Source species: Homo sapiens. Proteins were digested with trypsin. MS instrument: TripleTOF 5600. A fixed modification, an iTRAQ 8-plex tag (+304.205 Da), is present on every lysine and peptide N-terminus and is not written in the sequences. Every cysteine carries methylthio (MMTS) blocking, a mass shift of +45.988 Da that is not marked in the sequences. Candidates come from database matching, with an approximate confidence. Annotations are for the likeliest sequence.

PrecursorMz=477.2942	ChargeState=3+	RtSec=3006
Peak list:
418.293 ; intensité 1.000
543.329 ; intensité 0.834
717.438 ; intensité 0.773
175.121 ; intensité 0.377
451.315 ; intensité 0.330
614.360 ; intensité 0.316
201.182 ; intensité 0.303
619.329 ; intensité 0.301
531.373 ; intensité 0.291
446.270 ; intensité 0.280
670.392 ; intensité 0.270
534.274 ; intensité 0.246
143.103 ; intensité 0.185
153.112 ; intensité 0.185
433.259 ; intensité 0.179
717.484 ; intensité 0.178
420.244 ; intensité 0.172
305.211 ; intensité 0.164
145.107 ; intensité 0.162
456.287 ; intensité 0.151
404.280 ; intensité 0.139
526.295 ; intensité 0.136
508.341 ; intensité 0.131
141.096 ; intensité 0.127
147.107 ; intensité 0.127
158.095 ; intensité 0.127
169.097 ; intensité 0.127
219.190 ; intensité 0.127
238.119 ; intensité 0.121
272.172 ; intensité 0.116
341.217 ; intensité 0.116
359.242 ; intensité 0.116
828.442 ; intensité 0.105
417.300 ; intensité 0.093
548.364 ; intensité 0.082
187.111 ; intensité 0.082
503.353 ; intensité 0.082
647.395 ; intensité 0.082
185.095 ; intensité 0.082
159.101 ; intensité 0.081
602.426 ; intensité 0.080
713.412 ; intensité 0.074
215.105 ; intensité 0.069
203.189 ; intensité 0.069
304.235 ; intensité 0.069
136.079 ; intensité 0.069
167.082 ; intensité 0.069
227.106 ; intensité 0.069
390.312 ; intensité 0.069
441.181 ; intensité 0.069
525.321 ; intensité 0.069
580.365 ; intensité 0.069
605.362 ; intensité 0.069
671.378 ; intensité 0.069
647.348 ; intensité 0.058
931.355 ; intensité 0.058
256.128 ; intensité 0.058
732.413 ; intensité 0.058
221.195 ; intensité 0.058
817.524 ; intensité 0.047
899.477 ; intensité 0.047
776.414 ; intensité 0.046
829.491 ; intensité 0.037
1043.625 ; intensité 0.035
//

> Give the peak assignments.
158.095	y1-17
169.097	internal AP
175.121	y1
238.119	internal APS-18
256.128	internal APS
305.211	tag ion
359.242	y3
418.293	b1
446.270	y4
525.321	y5-18
526.295	y5-17
531.373	b2
543.329	y5
602.426	b3
614.360	y6
717.438	b4
828.442	y8
899.477	y9

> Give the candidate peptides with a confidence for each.
LIADVAPSAIR, 0.99